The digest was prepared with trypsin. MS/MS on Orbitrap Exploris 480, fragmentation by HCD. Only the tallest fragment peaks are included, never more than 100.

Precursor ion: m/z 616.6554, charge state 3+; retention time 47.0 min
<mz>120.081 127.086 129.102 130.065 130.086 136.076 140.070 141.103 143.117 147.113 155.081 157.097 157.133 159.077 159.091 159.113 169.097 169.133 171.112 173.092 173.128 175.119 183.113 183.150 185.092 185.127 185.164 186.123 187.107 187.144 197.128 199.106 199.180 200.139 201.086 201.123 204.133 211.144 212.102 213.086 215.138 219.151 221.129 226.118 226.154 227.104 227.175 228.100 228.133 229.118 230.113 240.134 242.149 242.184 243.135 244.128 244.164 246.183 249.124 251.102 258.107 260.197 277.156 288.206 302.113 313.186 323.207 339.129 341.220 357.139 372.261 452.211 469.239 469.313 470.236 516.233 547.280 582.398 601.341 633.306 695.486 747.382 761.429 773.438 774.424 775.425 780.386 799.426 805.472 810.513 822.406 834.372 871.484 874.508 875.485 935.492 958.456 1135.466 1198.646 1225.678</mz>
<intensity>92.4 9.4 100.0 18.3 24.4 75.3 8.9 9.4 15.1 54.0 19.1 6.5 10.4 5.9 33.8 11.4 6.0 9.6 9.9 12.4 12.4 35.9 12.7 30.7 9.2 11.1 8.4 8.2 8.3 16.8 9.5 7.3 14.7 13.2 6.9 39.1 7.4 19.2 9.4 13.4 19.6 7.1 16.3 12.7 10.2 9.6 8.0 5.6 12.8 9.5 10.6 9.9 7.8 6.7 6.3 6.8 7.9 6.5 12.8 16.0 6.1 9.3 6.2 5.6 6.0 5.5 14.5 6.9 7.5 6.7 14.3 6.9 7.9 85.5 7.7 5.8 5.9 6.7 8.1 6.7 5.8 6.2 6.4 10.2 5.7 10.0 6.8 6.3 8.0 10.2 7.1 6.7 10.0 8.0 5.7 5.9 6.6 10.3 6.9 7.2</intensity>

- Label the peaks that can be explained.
  147.113: y(1)+, 372.261: y(3)+, 469.313: y(4)+, 582.398: y(5)+, 695.486: y(6)+, 810.513: y(7)+, 1198.646: y(10)+, 230.113: b(2)+, 129.102: y(1)-H2O+, 130.086: y(1)-NH3+, 212.102: b(2)-H2O+, 213.086: b(2)-NH3+, 357.139: b(4)-NH3+, 469.239: b(5)-H2O+, 1135.466: b(10)-H2O+, 323.207: int(PPK), 136.076: immonium Y, 159.091: immonium W

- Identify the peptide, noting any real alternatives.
  QTGSLYSDWDLLPPKK
ID confidence: 0.99